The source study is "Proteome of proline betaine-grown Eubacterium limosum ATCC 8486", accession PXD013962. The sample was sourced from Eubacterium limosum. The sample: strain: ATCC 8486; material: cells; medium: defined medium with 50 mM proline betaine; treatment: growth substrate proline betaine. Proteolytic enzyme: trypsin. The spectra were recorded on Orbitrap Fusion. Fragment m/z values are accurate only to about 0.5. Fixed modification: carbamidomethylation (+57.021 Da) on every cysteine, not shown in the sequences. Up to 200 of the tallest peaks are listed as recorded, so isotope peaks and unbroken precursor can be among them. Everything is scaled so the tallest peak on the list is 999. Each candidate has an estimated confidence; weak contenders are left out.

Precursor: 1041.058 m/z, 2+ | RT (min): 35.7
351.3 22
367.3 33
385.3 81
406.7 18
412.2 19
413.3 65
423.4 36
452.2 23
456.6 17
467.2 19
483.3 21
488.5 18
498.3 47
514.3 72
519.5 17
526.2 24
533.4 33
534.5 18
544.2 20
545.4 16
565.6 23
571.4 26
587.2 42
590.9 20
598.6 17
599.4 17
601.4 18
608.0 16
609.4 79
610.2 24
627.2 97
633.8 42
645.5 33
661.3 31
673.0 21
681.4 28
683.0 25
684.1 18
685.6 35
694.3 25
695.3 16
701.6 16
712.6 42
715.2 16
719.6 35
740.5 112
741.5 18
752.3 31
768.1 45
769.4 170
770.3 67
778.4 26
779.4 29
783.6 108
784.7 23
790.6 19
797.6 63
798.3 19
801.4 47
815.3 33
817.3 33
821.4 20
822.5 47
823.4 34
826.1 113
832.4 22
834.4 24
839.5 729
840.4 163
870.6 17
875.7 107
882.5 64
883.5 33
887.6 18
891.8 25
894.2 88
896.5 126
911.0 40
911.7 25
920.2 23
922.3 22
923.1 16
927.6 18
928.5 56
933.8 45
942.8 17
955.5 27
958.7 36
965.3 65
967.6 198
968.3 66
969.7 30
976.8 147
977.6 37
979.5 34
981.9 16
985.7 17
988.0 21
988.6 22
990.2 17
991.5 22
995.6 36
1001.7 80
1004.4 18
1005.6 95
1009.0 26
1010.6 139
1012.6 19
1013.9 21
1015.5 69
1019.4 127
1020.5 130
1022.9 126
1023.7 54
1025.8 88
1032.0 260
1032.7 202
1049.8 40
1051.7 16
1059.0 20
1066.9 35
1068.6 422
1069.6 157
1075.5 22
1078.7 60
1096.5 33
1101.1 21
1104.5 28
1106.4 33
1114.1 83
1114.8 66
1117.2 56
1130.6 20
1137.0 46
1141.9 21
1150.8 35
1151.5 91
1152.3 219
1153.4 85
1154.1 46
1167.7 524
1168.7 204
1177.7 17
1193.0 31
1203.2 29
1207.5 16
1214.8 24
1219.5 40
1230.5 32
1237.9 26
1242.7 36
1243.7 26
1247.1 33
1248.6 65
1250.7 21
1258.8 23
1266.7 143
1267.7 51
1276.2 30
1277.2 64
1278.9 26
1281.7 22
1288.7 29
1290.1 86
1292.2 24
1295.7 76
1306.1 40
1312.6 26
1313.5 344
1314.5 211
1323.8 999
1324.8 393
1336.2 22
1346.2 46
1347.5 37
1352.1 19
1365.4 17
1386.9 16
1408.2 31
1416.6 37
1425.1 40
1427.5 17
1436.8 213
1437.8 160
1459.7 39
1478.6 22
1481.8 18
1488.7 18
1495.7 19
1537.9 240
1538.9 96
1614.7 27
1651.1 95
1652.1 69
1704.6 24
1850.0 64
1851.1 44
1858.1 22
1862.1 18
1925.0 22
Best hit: EMGILTIGVVTKPFSFEGR (prob. 99%)
Modifications: none; Monoisotopic mass: 2080.1027 Da; Intensity explained: 48%; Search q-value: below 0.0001; Protein: Cell division protein FtsZ (ftsZ, A0AAC9QXG7); Stretches of unproven order: M2-I4, P13-E17, G18-R19
Annotated peaks:
y12 1323.8
y7 839.5
y10 1167.7
y9 1068.6
y12 isotope 1324.8
parent-H2O(2+) 1032.0
y14 1537.9
y13 1436.8
y10 isotope 1168.7
y8 967.6
y14(2+) 769.4
y7 isotope 840.4
y13 isotope 1437.8
y9 isotope 1069.6
y18(2+) 976.8
y11 1266.7
b9-H2O 896.5
y15(2+) 826.1
b7-H2O 740.5
b6-H2O 627.2
y14 isotope 1538.9
y15 1651.1
y15 isotope 1652.1
b11 1114.8
b4-H2O 413.3
b17 1850.0
y11 isotope 1267.7
b17 isotope 1851.1
b10-H2O 995.6
b12 1242.7
b6 645.5
b12 isotope 1243.7
a12 1214.8
b7-H2O isotope 741.5